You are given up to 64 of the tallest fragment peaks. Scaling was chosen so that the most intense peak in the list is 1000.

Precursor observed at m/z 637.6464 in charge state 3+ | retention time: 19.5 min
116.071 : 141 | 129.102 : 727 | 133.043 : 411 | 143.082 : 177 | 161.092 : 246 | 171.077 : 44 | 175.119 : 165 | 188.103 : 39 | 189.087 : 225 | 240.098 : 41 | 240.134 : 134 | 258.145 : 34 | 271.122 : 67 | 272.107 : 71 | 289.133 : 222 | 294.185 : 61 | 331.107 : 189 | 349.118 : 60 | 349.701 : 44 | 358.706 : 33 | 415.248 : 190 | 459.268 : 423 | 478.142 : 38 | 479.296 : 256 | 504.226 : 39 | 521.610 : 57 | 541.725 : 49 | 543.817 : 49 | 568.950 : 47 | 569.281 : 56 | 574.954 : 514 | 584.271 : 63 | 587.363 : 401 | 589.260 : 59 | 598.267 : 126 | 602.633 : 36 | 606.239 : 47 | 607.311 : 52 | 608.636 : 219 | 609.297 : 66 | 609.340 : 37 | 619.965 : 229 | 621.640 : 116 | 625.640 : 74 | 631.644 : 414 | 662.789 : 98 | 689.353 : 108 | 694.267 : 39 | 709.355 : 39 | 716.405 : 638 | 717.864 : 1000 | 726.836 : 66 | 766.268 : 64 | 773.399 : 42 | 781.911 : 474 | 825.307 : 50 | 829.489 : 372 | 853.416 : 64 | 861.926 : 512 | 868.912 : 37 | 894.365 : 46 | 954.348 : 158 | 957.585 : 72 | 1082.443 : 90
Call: STC(+57.02)KGC(+57.02)MEKIEKGQVR - 99%
Mods: carbamidomethylation on C3 and carbamidomethylation on C6; Molecular formula: C76H135N25O26S3; Theoretical neutral mass: 1909.9172 Da; Precursor error: +0.1 ppm; Matched intensity: 80%; From protein: Poly [ADP-ribose] polymerase 1 (PARP1, P09874); Organism: Homo sapiens; Observed mass: 1909.917 Da; Residues the ladder does not order: G13-V15
Matched peaks: y1+ 175.119, y4+ 459.268, y5+ 587.363, y5++ 294.185, y6+ 716.405, y6++ 358.706, y7+ 829.489, y7++ 415.248, y8+ 957.585, y8++ 479.296, y9++ 543.817, y10++ 609.340, y11++ 689.353, y12++ 717.864, y13++ 781.911, y13+++ 521.610, y14++ 861.926, y14+++ 574.954, y15+++ 608.636, b2+ 189.087, b3+ 349.118, b6+ 694.267, b7+ 825.307, b8+ 954.348, b9+ 1082.443, b9++ 541.725, b10++ 598.267, b11++ 662.789, b12++ 726.836, b15++ 868.912, y6-H2O++ 349.701, y12-NH3++ 709.355, y13-NH3++ 773.399, y14-NH3++ 853.416, b2-H2O+ 171.077, b3-H2O+ 331.107, b10-H2O++ 589.260, a2+ 161.092, parent-H2O+++ 631.644, int EK-H2O 240.134, int EK 258.145, int C(+57.02)K 289.133, int GC(+57.02)ME 478.142, Imm-C(cam) 133.043

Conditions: This one is from Homo sapiens. Digestion was done with trypsin. Fragmentation was carried out by HCD.